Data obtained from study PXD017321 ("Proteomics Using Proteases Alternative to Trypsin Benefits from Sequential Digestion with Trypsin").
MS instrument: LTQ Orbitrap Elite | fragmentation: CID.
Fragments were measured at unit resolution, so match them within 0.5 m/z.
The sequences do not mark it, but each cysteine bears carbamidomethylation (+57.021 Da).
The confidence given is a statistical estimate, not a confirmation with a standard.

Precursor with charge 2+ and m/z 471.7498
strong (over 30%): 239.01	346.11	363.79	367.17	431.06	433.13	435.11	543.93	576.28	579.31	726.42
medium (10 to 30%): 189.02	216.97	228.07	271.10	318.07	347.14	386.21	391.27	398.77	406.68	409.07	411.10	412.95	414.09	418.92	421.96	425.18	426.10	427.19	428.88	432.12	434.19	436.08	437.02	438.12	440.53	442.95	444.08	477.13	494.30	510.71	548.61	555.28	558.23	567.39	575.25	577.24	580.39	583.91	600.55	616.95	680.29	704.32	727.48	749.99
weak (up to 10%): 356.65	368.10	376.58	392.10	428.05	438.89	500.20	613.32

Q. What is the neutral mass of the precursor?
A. 941.485 Da, i.e. (m/z − 1.00728) × 2.

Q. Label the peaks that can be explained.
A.
* 239.01 = y2 +YG
* 367.17 = y3 +K
* 579.31 = y5 +LV
* 726.42 = y6 +F
* 363.79 = y6++
* 216.97 = b2 +DT
* 477.13 = b4 +FL
* 576.28 = b5 +V
* 704.32 = b6 +K
* 346.11 = b3-H2O
* 558.23 = b5-H2O
* 189.02 = a2
* 368.10 = y3 M+1
* 577.24 = b5 M+1
* 580.39 = y5 M+1
* 727.48 = y6 M+1

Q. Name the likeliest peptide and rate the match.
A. DTFLVKYG
Estimated confidence: 0.99

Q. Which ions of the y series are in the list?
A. y2, y3, y5 and y6.

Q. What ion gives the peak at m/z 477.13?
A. That peak, m/z 477.13, is b4: the first 4 residues (DTFL), charge 1+.

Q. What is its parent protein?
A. Putative dipeptidyl aminopeptidase C2E11.08 (SPAC2E11.08, O14073), residues 82 to 89.